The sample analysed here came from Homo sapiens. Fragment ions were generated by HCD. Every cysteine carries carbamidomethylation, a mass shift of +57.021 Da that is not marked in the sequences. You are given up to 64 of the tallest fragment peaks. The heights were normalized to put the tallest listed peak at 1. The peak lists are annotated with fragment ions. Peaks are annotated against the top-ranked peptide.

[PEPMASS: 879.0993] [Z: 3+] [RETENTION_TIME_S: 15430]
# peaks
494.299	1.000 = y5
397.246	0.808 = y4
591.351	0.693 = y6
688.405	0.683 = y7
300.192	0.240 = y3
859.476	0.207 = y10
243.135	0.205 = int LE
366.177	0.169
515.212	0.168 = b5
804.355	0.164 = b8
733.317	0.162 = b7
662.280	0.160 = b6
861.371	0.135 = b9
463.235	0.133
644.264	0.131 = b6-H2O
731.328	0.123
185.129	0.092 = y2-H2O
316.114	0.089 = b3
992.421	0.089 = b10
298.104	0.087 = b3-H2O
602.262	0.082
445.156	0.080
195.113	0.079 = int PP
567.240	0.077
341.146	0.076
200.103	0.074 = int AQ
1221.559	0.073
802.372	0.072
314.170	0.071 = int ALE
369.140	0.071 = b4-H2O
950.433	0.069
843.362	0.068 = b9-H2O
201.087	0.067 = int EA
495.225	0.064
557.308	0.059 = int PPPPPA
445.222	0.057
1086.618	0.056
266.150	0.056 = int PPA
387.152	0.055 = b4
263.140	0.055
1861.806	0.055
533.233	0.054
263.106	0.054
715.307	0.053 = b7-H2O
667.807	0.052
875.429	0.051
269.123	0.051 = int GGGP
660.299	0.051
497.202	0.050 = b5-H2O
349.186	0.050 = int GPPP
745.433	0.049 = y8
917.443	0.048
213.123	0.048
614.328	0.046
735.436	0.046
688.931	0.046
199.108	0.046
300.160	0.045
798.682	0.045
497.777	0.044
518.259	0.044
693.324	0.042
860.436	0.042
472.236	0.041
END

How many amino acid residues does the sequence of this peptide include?
The peptide is 28 residues long.

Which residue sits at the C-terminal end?
The residue is leucine or isoleucine (L/I).

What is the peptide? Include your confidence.
1) EDAAQFAAGMASALEALEGGGPPPPPAL 99%

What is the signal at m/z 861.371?
Identity of m/z 861.371: b9 - the first 9 residues (EDAAQFAAG), charge 1+.

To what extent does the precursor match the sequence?
The calculated m/z comes out at 879.0951, for an error of +4.7 ppm.